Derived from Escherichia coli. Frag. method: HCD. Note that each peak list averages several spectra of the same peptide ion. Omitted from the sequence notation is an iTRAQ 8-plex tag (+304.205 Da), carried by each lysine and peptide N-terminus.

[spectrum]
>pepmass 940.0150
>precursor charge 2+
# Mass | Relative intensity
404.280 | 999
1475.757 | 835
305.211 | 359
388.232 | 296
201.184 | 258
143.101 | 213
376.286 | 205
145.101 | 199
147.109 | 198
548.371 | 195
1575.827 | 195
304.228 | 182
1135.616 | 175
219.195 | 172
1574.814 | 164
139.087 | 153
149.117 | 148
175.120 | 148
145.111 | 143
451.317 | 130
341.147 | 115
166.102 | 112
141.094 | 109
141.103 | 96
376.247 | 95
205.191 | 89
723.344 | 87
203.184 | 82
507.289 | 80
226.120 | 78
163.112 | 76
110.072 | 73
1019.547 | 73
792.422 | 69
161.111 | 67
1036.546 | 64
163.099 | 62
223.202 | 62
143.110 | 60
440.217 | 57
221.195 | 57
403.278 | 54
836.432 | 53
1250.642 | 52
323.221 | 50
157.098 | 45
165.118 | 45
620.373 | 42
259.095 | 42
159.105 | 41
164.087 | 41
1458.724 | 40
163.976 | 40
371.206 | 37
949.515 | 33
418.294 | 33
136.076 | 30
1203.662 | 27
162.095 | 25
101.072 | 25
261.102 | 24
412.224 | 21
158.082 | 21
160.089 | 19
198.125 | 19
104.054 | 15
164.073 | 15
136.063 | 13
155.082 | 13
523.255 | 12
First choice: VPQDVSLIGYDNVR (99%)
Calculated mass: 1878.0154 Da
Source protein: HTH-type transcriptional repressor PurR (purR, P0ACP7)
Taxon: Escherichia coli
Fragment ions: {"175.120": "y1+", "388.232": "y3+", "723.344": "y6+", "836.432": "y7+", "949.515": "y8+", "1036.546": "y9+", "1135.616": "y10+", "1250.642": "y11+", "1475.757": "y13+", "404.280": "b1+", "371.206": "y3-NH3+", "1458.724": "y13-NH3+", "376.286": "a1+", "341.147": "PQD internal", "440.217": "PQDV internal", "101.072": "immonium Q", "136.076": "immonium Y", "305.211": "whole tag"}